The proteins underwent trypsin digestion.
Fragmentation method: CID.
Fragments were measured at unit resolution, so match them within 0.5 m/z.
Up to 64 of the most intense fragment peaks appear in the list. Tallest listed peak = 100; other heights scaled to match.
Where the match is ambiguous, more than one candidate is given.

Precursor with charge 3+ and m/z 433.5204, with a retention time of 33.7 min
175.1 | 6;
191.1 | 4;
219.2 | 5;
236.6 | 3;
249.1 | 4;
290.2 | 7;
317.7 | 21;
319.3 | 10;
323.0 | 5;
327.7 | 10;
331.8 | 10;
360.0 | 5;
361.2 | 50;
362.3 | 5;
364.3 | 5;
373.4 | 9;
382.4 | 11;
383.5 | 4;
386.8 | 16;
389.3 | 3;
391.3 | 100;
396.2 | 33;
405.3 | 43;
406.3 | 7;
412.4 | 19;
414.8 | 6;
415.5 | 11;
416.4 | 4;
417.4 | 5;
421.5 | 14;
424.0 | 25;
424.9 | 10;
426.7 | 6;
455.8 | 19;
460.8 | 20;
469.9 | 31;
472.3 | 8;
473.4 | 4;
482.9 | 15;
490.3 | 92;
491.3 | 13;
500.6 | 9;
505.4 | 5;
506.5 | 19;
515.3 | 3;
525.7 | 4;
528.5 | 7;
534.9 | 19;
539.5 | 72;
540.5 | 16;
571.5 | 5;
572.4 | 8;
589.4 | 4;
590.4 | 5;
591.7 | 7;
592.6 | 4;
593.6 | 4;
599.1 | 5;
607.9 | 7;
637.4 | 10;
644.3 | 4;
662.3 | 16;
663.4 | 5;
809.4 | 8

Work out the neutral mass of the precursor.
1297.539 Da, found by subtracting 1.00728 from the m/z and multiplying the difference by 3.

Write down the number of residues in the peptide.
10 residues.

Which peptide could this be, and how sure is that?
TEHM[Oxidation]FFEADR 0.99

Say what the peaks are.
y1 +R 175.1 | y2 +D 290.2 | y3 +A 361.2 | y4 +E 490.3 | y5 +F 637.4 | y5++ 319.3 | y8++ +HM[Oxidation]F 534.9 | b4 515.3 | b5 +F 662.3 | b5++ 331.8 | b6 +F 809.4 | b6++ 405.3 | b7++ +E 469.9 | b8++ +A 505.4 | y4-H2O 472.3 | b6-H2O++ 396.2 | b7-H2O++ 460.8 | y3 isotope 362.3 | y4 isotope 491.3 | b5 isotope 663.4

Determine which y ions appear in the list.
y1, y2, y3, y4, y5 and y8.